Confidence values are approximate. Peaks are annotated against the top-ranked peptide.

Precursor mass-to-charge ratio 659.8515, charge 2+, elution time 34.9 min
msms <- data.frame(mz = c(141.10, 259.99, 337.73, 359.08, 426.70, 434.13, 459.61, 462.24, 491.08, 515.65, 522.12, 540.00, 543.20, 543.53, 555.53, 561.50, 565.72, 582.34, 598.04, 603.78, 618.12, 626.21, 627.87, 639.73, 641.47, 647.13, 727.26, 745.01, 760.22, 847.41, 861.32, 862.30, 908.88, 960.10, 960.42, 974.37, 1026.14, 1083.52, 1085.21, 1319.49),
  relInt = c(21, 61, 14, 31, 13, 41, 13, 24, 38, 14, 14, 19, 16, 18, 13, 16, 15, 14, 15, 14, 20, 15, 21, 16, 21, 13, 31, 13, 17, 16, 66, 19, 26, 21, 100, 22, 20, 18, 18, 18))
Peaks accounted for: 491.08 (y4), 647.13 (y5 +R), 760.22 (y6 +I), 861.32 (y7 +T), 960.42 (y8 +V), 259.99 (b3 +SGD), 359.08 (b4 +V), 1085.21 (b10), 543.20 (b10++), 862.30 (y7 M+1)
Candidate: SGDVVTIREQSK
How sure: high
Modifications: none
Chemical formula: C54H95N17O21
Calculated mass: 1317.6888 Da
Mass error: -0.3 ppm
Explained intensity: 40%
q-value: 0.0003
Protein match: Small ribosomal subunit protein uS4 (rpsD, Q0K644)
Location: 140-151
Precursor neutral mass: 1317.688 Da
Stretches of unproven order: S1-D3, E9-Q10, S11-K12

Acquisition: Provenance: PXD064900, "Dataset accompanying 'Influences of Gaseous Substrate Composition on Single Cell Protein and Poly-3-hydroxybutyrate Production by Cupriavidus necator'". Sample source (organism): Cupriavidus necator H16. Conditions of this sample: strain: H16 (ATCC 17699); material: cell pellet; medium: defined minimal medium DSM 55 modified. The peptides come from proteins digested with trypsin. Data acquired on Orbitrap Fusion Lumos. Low-resolution MS/MS; allow 0.5 m/z on fragment masses.